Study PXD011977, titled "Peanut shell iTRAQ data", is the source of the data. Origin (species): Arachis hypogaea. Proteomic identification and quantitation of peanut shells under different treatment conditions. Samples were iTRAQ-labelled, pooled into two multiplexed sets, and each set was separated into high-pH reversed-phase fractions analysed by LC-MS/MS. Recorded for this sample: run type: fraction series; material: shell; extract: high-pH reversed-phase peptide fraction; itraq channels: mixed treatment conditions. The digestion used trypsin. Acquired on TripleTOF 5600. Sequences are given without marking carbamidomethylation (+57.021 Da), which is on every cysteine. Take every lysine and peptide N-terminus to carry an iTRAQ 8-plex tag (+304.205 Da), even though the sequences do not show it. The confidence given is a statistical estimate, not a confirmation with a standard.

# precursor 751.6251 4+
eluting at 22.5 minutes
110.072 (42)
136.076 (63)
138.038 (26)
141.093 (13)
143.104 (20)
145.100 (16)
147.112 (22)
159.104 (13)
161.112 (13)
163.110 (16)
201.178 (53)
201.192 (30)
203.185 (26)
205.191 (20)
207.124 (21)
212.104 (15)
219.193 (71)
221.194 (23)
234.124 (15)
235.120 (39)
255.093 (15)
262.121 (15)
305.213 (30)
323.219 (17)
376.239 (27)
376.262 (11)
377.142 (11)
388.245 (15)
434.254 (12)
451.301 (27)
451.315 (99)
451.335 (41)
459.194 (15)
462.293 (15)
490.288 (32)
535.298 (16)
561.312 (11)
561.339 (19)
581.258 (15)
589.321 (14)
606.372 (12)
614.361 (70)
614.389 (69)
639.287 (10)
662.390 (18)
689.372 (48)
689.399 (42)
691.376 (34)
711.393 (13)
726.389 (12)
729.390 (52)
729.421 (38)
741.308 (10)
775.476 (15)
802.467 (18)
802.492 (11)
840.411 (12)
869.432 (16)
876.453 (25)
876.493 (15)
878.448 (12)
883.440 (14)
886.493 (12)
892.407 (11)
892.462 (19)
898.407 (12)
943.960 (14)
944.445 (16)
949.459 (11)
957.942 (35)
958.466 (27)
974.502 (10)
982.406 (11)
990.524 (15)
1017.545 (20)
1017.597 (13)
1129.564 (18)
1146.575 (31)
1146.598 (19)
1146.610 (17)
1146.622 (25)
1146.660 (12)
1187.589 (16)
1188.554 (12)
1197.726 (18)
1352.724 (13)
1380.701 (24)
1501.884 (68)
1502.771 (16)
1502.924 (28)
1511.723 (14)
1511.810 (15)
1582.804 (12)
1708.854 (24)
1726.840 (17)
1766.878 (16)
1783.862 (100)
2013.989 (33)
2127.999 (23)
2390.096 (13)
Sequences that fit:
* ANAQLTNEPHMSQGMVNFDYK | 0.99
Modifications: only the fixed ones | Elemental formula: C116[13C]14H203N35[15N]2O40S2 | Calculated mass: 3002.4840 Da | Bonds covered: 15 of 20 | Neutral mass: 3002.471 Da | Order taken from the database: A1-N2, T6-N7, P9-H10, M11-Q13
Ions assigned: 451.315 [y1+], 614.389 [y2+], 729.421 [y3+], 876.493 [y4+], 990.524 [y5+], 490.288 [b2+], 561.339 [b3+], 689.399 [b4+], 802.467 [b5+], 1017.545 [b7+], 1146.610 [b8+], 1380.701 [b10+], 1726.840 [b13+], 1783.862 [b14+], 957.942 [b15++], 2013.989 [b16+], 2127.999 [b17+], 2390.096 [b19+], 711.393 [y3-H2O+], 886.493 [b6-NH3+], 1129.564 [b8-NH3+], 1708.854 [b13-H2O+], 1766.878 [b14-NH3+], 883.440 [b14-H2O++], 949.459 [b15-NH3++], 462.293 [a2+], 1352.724 [a10+], 377.142 [internal NFD], 110.072 [imm. H], 136.076 [imm. Y], 305.213 [intact tag]